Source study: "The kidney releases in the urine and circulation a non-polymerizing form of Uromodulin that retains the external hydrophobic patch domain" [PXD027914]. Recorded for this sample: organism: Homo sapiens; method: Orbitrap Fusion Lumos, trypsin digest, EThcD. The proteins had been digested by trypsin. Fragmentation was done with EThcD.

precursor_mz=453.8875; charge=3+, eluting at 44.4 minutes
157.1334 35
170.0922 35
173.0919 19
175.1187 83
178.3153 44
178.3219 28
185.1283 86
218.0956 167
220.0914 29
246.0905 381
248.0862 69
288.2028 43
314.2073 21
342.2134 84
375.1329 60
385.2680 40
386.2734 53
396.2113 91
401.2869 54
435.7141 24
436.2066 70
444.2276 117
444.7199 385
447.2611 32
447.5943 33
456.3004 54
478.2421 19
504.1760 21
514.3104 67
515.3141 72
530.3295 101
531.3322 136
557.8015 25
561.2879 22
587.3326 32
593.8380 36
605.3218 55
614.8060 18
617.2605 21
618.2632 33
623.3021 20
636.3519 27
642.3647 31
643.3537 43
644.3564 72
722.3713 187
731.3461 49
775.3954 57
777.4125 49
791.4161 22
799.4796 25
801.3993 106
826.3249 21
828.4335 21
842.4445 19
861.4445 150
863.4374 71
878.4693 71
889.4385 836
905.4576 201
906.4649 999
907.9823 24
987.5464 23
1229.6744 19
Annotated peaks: 614.81 [y(10)(2+)], 826.32 [c(7)]
Best hit: MSQAMMELYKK
Conf.: tentative
Measured neutral mass: 1358.641 Da